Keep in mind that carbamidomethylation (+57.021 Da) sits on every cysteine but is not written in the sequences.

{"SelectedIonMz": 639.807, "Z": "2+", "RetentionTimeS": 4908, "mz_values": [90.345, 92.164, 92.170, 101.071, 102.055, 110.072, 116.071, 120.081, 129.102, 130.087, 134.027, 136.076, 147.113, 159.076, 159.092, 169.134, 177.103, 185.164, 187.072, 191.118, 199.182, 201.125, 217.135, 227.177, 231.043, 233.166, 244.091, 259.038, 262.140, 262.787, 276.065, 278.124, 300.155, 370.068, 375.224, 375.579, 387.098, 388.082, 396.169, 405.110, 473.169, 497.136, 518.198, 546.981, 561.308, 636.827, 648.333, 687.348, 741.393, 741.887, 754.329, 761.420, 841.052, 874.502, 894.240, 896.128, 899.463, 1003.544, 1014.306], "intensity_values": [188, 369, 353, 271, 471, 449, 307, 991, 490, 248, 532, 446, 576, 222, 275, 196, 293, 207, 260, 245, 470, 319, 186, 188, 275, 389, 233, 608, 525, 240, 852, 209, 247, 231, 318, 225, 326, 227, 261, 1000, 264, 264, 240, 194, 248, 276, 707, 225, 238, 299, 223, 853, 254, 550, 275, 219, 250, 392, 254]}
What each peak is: 147.113 [y1], 262.140 [y2], 375.224 [y3], 561.308 [y4], 648.333 [y5], 761.420 [y6], 874.502 [y7], 1003.544 [y8], 276.065 [b2], 405.110 [b3], 518.198 [b4], 129.102 [y1-H2O], 130.087 [y1-NH3], 259.038 [b2-NH3], 387.098 [b3-H2O], 388.082 [b3-NH3], 102.055 [E immonium], 159.092 [W immonium]
Best match: CN(deam)EIISWLDK 99%
Share of listed intensity explained: 43%
Cleavages seen: 8 of 9
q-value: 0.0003
From protein: Heat shock cognate 71 kDa protein (Hspa8, P63017)
Species: Mus musculus
Neutral mass: 1277.599 Da
Residues the ladder does not order: C1-N2

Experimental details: The sample was prepared from Mus musculus. Sample details: material: brain tryptic digest; dose: 100 ng peptide injected. The digest was prepared with trypsin. Tandem mass spectra were obtained on Q Exactive by means of HCD fragmentation.